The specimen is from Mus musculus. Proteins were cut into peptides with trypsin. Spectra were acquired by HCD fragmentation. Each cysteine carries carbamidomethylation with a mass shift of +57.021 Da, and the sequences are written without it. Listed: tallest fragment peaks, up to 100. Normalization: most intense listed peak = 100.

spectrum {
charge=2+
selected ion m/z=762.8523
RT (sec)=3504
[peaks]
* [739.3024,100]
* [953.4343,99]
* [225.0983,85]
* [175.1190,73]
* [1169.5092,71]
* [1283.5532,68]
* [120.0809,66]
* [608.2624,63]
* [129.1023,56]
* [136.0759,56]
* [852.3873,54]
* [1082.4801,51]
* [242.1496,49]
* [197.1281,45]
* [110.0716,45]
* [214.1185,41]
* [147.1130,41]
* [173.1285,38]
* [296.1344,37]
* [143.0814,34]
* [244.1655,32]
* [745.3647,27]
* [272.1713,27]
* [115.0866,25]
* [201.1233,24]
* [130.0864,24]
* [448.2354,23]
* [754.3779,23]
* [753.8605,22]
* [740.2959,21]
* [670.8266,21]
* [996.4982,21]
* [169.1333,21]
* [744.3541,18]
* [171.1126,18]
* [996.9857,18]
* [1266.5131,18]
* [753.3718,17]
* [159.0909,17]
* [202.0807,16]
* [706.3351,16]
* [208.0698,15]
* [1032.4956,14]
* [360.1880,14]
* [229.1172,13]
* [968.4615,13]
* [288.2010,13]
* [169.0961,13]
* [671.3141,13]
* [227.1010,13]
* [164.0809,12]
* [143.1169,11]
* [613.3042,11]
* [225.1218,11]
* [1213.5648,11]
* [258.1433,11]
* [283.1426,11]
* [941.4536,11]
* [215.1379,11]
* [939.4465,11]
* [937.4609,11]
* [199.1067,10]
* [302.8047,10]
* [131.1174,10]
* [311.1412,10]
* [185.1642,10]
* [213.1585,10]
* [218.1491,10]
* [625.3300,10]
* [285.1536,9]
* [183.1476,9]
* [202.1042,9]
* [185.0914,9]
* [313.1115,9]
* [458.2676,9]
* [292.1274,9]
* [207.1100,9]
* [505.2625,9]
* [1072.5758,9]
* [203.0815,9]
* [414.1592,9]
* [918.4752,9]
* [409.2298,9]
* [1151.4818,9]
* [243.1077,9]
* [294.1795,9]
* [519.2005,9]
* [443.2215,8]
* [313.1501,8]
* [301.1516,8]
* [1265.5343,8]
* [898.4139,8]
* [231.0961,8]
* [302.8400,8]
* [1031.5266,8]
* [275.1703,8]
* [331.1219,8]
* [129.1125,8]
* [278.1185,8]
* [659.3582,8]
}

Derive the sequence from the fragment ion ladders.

With m/z 762.8523 and charge 2+, the precursor has a neutral mass of 1523.690 Da.

For the y series, read from the C-terminus and start from water plus a proton (19.018):
y1 175.1190: +156.1012 = R
y2 288.2010: +113.0820 = L/I
y3 448.2354: +160.0344 = C(+57.02)
y4 608.2624: +160.0270 = C(+57.02)
y5 739.3024: +131.0400 = M
y6 852.3873: +113.0849 = L/I
y7 953.4343: +101.0470 = T
y8 1082.4801: +129.0458 = E
y9 1169.5092: +87.0291 = S
y10 1283.5532: +114.0440 = N
Last y ion to whole peptide (MH+): 241.14 = a gap, perhaps L/I + Q

b-ion series, N-terminus onward, starting at 1.007 (a proton):
b2 143.0814: +142.0741 = possibly A + A
b3 242.1496: +99.0682 = V
b5 443.2215: +201.0719 = a gap, perhaps N + S

Putting the steps together: [142.0741 Da]VNSETLMCCLR. This is not a full sequence. Leu and Ile weigh the same, so both are written L.

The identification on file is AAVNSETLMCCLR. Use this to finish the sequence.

The gap of 142.0741 is AA, calculated 142.074.
Total: 1523.689 Da calculated, 1523.690 Da from the precursor.

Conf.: secure
Identified fragments: 115.0866 a2 | 129.1125 Imm-R | 143.0814 b2 | 175.1190 y1 | 242.1496 b3 | 285.1536 int. AVN | 288.2010 y2 | 301.1516 int. VNS | 313.1115 int. NSE-H2O | 331.1219 int. NSE | 443.2215 b5 | 448.2354 y3 | 608.2624 y4 | 739.3024 y5 | 852.3873 y6 | 953.4343 y7 | 1082.4801 y8 | 1169.5092 y9 | 1265.5343 y10-H2O | 1266.5131 y10-NH3 | 1283.5532 y10